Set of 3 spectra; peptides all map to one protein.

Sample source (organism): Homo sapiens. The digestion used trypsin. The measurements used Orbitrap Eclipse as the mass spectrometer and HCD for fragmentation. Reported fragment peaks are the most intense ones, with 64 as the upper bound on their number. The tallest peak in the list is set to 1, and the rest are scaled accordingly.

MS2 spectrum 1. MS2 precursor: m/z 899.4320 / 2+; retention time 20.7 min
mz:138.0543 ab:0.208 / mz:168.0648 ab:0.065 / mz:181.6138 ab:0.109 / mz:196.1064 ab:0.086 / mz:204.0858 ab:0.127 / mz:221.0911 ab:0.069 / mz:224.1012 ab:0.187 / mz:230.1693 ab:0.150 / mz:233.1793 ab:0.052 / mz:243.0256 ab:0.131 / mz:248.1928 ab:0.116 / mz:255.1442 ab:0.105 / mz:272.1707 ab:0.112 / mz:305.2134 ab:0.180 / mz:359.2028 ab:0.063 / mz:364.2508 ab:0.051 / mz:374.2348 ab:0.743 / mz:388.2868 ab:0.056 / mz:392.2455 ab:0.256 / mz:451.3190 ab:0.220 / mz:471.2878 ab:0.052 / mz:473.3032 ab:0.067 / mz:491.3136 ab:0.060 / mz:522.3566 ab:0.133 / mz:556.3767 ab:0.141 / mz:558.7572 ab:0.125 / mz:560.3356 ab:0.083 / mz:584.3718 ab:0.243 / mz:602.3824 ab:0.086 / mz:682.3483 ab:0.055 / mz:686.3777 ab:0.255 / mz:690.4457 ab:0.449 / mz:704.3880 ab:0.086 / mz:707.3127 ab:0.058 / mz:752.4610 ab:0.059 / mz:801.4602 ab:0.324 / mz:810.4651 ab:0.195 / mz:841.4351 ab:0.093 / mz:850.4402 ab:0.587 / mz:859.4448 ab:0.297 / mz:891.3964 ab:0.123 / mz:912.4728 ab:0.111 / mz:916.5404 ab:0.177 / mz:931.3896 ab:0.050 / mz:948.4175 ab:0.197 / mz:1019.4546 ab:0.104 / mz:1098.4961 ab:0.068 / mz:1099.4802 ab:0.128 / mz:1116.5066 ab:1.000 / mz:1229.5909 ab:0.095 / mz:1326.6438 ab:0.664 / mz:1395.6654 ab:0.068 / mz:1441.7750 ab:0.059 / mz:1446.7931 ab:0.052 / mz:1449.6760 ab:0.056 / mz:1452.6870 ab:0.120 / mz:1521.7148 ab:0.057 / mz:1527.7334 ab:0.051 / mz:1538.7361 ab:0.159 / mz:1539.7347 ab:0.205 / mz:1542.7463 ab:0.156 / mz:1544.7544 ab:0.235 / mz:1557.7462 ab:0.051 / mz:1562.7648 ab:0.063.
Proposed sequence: (+304.21)-S(+79.97)PLPAGPSSC(+57.02)TSPR (prob. 0.99)
What each peak is: 255.1442: y2-17; 272.1707: y2; 305.2134: intact tag; 359.2028: y3; 471.2878: b2-98; 558.7572: y11(2+); 584.3718: b3-98; 682.3483: b3; 707.3127: y6; 752.4610: b5-98; 850.4402: b5; 891.3964: y8; 931.3896: y9-17; 948.4175: y9; 1019.4546: y10; 1098.4961: y11-18; 1099.4802: y11-17; 1116.5066: y11; 1229.5909: y12; 1326.6438: y13

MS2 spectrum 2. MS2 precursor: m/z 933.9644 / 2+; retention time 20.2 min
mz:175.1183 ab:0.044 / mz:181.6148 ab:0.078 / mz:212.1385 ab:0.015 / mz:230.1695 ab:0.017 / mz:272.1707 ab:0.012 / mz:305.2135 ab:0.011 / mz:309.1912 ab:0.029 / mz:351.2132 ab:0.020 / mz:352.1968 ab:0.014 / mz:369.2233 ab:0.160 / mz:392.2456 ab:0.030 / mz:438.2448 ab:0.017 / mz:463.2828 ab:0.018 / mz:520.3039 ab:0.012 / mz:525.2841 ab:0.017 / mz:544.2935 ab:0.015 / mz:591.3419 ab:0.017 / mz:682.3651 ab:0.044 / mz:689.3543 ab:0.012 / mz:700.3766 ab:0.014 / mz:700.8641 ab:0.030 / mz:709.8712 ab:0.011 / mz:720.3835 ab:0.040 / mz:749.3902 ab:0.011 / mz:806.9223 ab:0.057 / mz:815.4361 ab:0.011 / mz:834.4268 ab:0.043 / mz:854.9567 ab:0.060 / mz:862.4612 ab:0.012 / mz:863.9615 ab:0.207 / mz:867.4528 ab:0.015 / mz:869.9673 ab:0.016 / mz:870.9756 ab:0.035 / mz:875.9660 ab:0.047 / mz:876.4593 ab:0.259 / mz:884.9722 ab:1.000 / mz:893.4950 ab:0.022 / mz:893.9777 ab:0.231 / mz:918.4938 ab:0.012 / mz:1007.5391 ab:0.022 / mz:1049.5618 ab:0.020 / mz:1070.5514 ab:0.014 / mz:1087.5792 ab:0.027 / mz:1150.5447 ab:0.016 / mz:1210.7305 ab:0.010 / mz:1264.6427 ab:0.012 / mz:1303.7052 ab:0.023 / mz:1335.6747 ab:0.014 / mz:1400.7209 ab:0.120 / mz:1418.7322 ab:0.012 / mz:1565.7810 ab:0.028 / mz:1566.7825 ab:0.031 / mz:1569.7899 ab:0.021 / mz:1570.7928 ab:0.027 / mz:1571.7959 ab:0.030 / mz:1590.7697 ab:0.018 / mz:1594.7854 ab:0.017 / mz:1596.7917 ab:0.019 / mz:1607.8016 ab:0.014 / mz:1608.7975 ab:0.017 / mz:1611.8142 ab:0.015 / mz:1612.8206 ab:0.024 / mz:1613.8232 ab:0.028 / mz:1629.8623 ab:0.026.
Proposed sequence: (+304.21)-SAGAENPRPFS(+79.97)PPR (prob. 0.99)
What each peak is: 175.1183: y1; 272.1707: y2; 305.2135: intact tag; 351.2132: y3-18; 352.1968: y3-17; 369.2233: y3; 392.2456: b1; 438.2448: y4-98; 463.2828: b2; 520.3039: b3; 525.2841: y9-98(2+); 544.2935: b8(2+); 591.3419: b4; 682.3651: y6-98; 689.3543: y13-98(2+); 700.8641: b11-98(2+); 720.3835: b5; 749.3902: b12-98(2+); 834.4268: b6; 884.9722: precursor-98(2+); 1049.5618: y9-98; 1070.5514: b8-17; 1087.5792: b8; 1400.7209: b11-98

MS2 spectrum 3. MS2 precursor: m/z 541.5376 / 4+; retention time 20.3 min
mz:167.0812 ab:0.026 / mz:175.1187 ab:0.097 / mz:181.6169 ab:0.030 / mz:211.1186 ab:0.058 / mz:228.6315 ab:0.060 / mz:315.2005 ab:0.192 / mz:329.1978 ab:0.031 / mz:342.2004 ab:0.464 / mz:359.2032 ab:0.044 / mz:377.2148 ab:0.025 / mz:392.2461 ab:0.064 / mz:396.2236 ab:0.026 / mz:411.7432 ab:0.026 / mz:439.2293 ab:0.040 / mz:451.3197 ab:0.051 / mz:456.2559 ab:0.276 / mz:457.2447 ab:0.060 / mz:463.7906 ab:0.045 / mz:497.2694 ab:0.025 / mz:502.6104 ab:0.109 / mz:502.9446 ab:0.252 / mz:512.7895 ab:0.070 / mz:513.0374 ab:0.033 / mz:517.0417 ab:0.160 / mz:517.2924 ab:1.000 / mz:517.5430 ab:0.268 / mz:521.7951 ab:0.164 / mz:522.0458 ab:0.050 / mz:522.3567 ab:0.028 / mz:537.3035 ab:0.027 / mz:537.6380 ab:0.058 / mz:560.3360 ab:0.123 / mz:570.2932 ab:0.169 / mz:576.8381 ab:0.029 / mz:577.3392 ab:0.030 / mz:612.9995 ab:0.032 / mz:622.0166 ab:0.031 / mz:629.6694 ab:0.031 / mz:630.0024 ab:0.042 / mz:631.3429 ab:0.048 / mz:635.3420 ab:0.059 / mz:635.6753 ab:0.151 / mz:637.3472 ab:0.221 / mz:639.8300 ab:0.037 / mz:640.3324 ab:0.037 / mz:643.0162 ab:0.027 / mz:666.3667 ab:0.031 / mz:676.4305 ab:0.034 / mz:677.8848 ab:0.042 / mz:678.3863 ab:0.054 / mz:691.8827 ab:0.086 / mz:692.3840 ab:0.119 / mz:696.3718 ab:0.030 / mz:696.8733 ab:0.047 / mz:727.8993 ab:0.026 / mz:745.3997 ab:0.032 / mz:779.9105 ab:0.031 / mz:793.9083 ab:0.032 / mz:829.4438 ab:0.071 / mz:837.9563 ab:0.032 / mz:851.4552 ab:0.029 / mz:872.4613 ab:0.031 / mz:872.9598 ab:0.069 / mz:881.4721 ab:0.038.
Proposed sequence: (+304.21)-SVS(+79.97)PLRPETEARPPSR (prob. 0.98)
What each peak is: 175.1187: y1; 228.6315: y4(2+); 342.2004: y6(2+); 359.2032: y3; 392.2461: b1; 439.2293: y4-17; 456.2559: y4; 457.2447: y8(2+); 463.7906: b6-98(2+); 502.6104: y13(3+); 517.0417: precursor-98(4+); 560.3360: b3-98; 570.2932: y10(2+); 576.8381: b8-98(2+); 577.3392: b8-98(2+)+i; 639.8300: y11-17(2+); 640.3324: y11-17(2+)+i; 666.3667: y6-17; 691.8827: b10-98(2+); 692.3840: b10-98(2+)+i; 696.3718: y12-17(2+); 696.8733: y12-17(2+)+i

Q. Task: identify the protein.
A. Isoform 2 of Synaptopodin (SYNPO, Q8N3V7-2).

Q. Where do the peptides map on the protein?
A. SVSPLRPETEARPPSR (736-751), SAGAENPRPFSPPR (774-787), SPLPAGPSSCTSPR (826-839).

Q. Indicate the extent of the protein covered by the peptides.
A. Coverage = 44/903 residues = 5%.